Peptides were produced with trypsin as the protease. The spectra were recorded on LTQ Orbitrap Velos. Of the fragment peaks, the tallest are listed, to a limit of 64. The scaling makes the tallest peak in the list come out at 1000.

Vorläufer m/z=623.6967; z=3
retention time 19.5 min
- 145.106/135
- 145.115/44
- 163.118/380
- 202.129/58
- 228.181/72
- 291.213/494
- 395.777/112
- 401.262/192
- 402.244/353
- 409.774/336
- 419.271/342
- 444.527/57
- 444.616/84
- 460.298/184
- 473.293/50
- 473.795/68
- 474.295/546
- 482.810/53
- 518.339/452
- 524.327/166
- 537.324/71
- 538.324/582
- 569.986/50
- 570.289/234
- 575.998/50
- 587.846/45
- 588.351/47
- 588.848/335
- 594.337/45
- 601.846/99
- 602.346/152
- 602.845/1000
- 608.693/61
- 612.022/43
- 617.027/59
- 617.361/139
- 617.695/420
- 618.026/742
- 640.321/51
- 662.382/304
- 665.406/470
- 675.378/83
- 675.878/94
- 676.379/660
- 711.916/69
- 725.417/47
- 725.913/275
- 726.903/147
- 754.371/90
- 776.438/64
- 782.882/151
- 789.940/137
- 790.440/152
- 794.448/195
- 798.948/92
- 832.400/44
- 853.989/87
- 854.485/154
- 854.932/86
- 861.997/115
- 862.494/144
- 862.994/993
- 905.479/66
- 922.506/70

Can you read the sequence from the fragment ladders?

Charge 3+ and m/z 623.6967 put the neutral mass of the precursor at 1868.068 Da.

y ladder (C-terminus first), start = water + proton (19.018):
y1 291.213: +272.195 = K(+144.10)
y2 419.271: +128.058 = Q
y3 518.339: +99.068 = V
y4 665.406: +147.067 = F
y5 794.448: +129.042 = E
y6 922.506: +128.058 = Q
Remaining mass between the last y ion and MH+: 946.57 = a stretch that the mass alone does not identify

Combined: [946.57 Da]QEFVQK(itraq4). These steps give only the mass of each gap.

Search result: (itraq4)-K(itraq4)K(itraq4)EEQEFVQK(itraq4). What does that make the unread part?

946.57 Da is (itraq4)-K(itraq4)K(itraq4)EE, whose residues add up to 946.581.
Total: 1868.085 Da calculated, 1868.068 Da from the precursor.

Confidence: highly likely, 90%
Ions assigned: 602.845 b6^2+ | 618.026 precursor-NH3^3+ | 676.379 b7^2+ | 538.324 b5^2+ | 474.295 b4^2+ | 291.213 y1 | 665.406 y4 | 518.339 y3 | 617.695 precursor-H2O^3+ | 402.244 y2-NH3 | 419.271 y2 | 409.774 b3^2+ | 725.913 b8^2+ | 794.448 y5 | 401.262 b3-NH3^2+ | 790.440 b9^2+ isotope | 726.903 y9^2+ | 789.940 b9^2+ | 145.106 intact tag | 922.506 y6 | 905.479 y6-NH3 | 776.438 y5-H2O | 594.337 b6-NH3^2+